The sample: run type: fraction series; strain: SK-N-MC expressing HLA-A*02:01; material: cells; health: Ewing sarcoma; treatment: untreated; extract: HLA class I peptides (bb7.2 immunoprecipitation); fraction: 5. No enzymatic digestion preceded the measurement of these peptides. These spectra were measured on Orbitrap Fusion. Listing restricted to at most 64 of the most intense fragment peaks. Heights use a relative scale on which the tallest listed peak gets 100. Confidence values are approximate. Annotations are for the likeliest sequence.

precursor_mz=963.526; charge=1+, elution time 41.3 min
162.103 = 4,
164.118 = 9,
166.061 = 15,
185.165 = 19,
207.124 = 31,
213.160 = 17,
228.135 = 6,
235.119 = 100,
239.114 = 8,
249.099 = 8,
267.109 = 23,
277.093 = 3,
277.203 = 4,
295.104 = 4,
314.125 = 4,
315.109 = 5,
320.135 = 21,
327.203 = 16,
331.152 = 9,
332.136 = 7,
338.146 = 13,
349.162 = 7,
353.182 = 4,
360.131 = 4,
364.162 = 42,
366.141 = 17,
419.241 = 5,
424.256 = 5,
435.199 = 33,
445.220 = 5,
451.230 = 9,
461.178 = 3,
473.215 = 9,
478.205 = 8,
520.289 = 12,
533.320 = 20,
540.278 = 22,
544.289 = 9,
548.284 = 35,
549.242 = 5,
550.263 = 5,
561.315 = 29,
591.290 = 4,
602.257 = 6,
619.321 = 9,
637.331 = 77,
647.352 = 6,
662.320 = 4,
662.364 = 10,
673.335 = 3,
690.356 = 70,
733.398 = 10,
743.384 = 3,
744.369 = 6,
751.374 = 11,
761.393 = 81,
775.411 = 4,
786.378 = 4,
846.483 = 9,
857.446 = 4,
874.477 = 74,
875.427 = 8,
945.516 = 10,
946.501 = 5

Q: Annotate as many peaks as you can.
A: y5 at 540.278, y6 +P at 637.331, y7 +N at 751.374, b2 +VL at 213.160, b3 +N at 327.203, b4 +P at 424.256, b5 +H at 561.315, b6 +E at 690.356, b7 +A at 761.393, b8 +L at 874.477, y6-H2O at 619.321, b5-NH3 at 544.289, b6-NH3 at 673.335, b7-H2O at 743.384, b7-NH3 at 744.369, b8-NH3 at 857.446, a2 at 185.165, a5 at 533.320, a6 at 662.364, a7 at 733.398, a8 at 846.483, precursor-H2O at 945.516, precursor-NH3 at 946.501, int. PH-CO at 207.124, int. LN at 228.135, int. PH at 235.119, int. HE-CO at 239.114, int. HE-H2O at 249.099, int. HE at 267.109, int. HEA-H2O at 320.135, int. HEA at 338.146, int. NPH at 349.162, int. PHE at 364.162, int. PHEA at 435.199, int. HEAL at 451.230, int. NPHE at 478.205, int. PHEAL at 548.284

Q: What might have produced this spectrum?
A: VLNPHEALA (confident)

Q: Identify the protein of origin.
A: Receptor activity-modifying protein 2 (RAMP2, O60895), residues 34 to 42.

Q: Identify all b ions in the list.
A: b2, b3, b4, b5, b6, b7 and b8.